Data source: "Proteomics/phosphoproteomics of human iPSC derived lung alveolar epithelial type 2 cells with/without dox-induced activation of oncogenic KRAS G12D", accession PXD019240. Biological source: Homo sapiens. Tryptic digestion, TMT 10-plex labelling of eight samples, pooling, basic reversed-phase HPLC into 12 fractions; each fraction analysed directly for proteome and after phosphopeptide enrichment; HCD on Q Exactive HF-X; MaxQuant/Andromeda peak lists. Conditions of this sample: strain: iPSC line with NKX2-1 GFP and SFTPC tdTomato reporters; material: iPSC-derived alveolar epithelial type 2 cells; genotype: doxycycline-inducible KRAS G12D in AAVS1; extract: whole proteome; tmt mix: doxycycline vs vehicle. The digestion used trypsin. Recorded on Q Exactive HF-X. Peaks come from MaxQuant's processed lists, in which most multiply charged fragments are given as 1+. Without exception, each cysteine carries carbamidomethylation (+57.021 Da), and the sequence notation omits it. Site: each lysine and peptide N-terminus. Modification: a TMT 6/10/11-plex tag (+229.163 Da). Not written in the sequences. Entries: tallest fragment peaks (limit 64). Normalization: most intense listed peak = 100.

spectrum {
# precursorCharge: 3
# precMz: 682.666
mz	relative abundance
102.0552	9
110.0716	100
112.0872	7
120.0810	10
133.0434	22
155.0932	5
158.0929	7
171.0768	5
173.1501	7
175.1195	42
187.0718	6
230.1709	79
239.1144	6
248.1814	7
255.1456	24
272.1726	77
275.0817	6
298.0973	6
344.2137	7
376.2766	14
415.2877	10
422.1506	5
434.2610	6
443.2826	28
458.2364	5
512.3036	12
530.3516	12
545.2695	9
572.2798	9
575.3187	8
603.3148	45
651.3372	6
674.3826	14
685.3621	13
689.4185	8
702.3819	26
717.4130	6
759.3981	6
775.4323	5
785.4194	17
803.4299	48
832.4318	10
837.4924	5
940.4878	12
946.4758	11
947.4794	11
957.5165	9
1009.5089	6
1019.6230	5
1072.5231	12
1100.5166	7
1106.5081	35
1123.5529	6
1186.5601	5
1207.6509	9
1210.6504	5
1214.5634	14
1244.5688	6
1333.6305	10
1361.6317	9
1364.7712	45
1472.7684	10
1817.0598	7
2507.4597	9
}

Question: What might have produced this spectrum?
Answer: GGVCVTHCNFLNGEPR
Confidence: 0.99
Not ruled out: none close

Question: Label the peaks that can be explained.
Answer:
y(1)+: 175.1195
y(2)+: 272.1726
y(4)+: 458.2364
y(5)+: 572.2798
y(6)+: 685.3621
y(7)+: 832.4318
y(8)+: 946.4758
y(9)+: 1106.5081
b(2)+: 344.2137
b(3)+: 443.2826
b(4)+: 603.3148
b(5)+: 702.3819
b(6)+: 803.4299
b(7)+: 940.4878
b(8)+: 1100.5166
b(9)+: 1214.5634
b(10)+: 1361.6317
y(1)-NH3+: 158.0929
y(2)-NH3+: 255.1456
b(6)-H2O+: 785.4194
a(3)+: 415.2877
a(4)+: 575.3187
a(5)+: 674.3826
a(6)+: 775.4323
a(8)+: 1072.5231
a(9)+: 1186.5601
a(10)+: 1333.6305
internal-GE: 187.0718
internal-TH: 239.1144
internal-CN: 275.0817
internal-HC: 298.0973
internal-CNF: 422.1506
immonium E: 102.0552
immonium H: 110.0716
immonium R-NH3: 112.0872
immonium F: 120.0810
immonium C(cam): 133.0434
cleaved tag: 230.1709
y(8)+ M+1: 947.4794